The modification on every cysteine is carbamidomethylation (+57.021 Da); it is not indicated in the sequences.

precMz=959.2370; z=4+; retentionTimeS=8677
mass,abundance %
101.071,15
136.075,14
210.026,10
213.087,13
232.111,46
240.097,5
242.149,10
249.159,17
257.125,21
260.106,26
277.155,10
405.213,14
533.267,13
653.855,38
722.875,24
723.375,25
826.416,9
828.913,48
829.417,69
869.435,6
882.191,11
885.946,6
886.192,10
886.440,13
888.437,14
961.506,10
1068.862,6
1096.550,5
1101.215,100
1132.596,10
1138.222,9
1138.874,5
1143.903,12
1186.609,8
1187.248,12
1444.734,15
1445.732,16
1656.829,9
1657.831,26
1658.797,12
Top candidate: YLQQPGCLLVGTNMDNRLPLEN[Deamidated]GRFIAGTGCLVR
Probability correct: 55%
Runners-up: anything else, probability 45%
Observed mass: 3832.919 Da
What each peak is: y30(3+) 1101.22 | y12(2+) 653.86 | a2 249.16 | b13+i 1445.73 | b13 1444.73 | imm(Q) 101.07 | imm(Y) 136.08 | b3 405.21 | b4 533.27 | y31(3+) 1143.90 | b2 277.16 | int(IAG) 242.15 | y32(3+) 1186.61 | y29(3+) 1068.86 | b30(3+) 1096.55

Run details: Biological source: Homo sapiens. The protease here was trypsin. Fragmentation technique: HCD.